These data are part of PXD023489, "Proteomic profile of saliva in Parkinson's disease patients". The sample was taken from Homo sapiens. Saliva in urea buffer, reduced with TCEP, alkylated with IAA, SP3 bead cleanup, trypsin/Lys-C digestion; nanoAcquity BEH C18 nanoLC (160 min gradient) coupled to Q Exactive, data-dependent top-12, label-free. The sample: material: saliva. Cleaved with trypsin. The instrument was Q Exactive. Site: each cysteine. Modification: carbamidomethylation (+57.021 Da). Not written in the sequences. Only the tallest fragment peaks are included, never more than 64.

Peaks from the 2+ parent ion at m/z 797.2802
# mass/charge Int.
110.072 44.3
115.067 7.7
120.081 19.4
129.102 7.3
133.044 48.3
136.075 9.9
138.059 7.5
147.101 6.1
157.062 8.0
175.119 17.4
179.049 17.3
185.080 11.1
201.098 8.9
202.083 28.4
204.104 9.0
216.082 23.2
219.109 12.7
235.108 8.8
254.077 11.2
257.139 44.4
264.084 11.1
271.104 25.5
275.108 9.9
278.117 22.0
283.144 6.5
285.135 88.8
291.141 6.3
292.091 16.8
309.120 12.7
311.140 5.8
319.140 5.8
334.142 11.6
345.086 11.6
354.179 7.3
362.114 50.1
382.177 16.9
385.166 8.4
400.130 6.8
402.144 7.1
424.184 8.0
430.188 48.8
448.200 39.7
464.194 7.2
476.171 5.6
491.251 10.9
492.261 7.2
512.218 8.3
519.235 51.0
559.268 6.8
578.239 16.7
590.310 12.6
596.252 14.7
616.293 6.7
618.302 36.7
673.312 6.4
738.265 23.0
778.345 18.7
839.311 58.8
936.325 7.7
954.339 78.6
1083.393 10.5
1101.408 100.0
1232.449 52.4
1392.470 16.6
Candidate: SNCMFDTCNCER (0.99)
Molecular formula: C59H92N20O24S4; Precursor mass error: -1.1 ppm; Bonds covered: 9 of 11; Observed mass: 1592.546 Da; Peptide ends: one end was not made by the enzyme; Residues whose order the peaks leave open: S1-N2, C10-E11
Identified fragments: y1+ at 175.119, y3+ at 464.194, y4+ at 578.239, y5+ at 738.265, y6+ at 839.311, y7+ at 954.339, y8+ at 1101.408, y9+ at 1232.449, y10+ at 1392.470, b2+ at 202.083, b3+ at 362.114, y7-H2O+ at 936.325, y8-H2O+ at 1083.393, b3-NH3+ at 345.086, imm F at 120.081, imm C(cam) at 133.044